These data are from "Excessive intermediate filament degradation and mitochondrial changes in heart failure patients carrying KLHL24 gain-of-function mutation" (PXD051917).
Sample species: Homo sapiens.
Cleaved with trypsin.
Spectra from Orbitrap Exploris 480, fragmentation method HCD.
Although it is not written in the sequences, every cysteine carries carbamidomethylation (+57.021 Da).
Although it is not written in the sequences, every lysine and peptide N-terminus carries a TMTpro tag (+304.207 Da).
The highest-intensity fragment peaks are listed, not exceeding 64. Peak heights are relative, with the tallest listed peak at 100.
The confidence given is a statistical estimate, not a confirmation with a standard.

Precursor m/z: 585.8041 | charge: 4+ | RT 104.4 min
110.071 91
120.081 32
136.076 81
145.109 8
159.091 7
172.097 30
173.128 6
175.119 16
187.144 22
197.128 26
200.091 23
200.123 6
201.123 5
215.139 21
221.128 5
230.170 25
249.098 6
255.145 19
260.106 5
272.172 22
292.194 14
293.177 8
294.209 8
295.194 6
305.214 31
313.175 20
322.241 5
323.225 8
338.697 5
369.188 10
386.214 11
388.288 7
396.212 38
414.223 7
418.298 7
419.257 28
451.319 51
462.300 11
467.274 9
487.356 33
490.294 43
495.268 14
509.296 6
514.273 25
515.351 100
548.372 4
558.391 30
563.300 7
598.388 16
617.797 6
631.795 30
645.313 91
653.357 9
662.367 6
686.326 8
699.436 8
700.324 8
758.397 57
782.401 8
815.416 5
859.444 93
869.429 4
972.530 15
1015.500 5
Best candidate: NAYEESLEHLETFK + a sodium ion in place of a proton (+21.982 Da) (site open), probable, 90%
Measured neutral mass: 2339.187 Da
What each peak is: 110.071 immonium H, 120.081 immonium F, 136.076 immonium Y, 305.214 intact tag, 419.257 b1, 451.319 y1, 462.300 a2, 490.294 b2, 598.388 y2, 653.357 b3, 699.436 y3, 700.324 b9^2, 782.401 b4